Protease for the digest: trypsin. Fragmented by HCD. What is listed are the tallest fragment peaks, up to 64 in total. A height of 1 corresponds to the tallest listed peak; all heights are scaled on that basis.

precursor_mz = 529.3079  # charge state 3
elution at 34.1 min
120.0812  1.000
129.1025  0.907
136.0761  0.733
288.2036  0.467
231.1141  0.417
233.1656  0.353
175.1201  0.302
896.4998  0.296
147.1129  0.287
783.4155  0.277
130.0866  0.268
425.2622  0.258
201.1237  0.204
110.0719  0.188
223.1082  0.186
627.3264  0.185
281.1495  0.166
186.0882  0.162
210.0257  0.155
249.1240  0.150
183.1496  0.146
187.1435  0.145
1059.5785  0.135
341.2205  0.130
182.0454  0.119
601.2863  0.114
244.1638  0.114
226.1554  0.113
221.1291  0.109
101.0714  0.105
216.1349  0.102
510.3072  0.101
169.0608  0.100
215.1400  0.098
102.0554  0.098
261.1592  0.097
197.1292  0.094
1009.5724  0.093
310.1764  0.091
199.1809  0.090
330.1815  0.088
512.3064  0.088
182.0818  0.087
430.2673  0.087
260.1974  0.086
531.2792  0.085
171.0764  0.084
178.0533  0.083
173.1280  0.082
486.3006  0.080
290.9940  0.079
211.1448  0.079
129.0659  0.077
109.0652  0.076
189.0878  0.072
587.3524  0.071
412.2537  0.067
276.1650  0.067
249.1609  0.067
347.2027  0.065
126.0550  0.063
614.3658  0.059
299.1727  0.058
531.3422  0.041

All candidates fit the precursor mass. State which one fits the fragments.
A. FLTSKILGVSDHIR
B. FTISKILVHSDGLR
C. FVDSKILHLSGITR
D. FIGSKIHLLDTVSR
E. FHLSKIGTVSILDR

Choice A (FLTSKILGVSDHIR). Tally of matched b and y ions: 8 for A, 6 for B, 2 for C, 2 for D and 1 for E.

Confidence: 99%
Fragment annotation: 110.0719 (immonium H); 120.0812 (immonium F); 175.1201 (y1); 233.1656 (a2); 261.1592 (b2); 288.2036 (y2); 425.2622 (y3); 430.2673 (LTSK internal); 627.3264 (y5); 783.4155 (y7); 896.4998 (y8); 1009.5724 (y9)